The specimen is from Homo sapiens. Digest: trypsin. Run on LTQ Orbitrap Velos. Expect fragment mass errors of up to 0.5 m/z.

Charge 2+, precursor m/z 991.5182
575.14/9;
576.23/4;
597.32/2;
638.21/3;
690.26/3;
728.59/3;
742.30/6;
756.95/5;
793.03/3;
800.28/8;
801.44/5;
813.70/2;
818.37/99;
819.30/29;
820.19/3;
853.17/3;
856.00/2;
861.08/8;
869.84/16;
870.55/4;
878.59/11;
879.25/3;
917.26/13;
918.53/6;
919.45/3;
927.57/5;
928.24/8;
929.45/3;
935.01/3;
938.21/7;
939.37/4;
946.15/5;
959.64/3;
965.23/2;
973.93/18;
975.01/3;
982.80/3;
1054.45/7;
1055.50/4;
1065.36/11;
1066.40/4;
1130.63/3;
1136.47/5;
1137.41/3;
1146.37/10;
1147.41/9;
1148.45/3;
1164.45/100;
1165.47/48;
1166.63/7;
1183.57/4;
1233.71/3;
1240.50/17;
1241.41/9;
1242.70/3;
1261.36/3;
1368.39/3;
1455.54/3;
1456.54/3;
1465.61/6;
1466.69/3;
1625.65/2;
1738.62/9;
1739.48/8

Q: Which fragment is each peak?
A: y7 818.37, y8 917.26, y9 1054.45, y10 1183.57, y11 1240.50, y13 1455.54, y16(2+) 878.59, y17(2+) 935.01, b7 742.30, b9 928.24, b10 1065.36, b11 1164.45, b14 1465.61, b15 1625.65, y7-H2O 800.28, b11-H2O 1146.37, a11 1136.47, b16(2+) or y16-H2O(2+) 869.84, b16 or y16-NH3 1738.62, y7-H2O M+1 801.44, y7 M+1 819.30, y9 M+1 1055.50, b10 M+1 1066.40, b11 M+1 1165.47, y11 M+1 1241.41, y13 M+1 1456.54, b14 M+1 1466.69

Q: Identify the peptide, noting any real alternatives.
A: LIGNESKGEHVPGFC[Carbamidomethyl]LPK
Estimated probability: 99%

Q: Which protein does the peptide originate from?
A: Stalled ribosome sensor GCN1 (GCN1, Q92616), residues 2241 to 2258.

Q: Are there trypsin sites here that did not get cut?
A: Missed after K7; count 1.

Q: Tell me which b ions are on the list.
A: b7, b9, b10, b11, b14 and b15.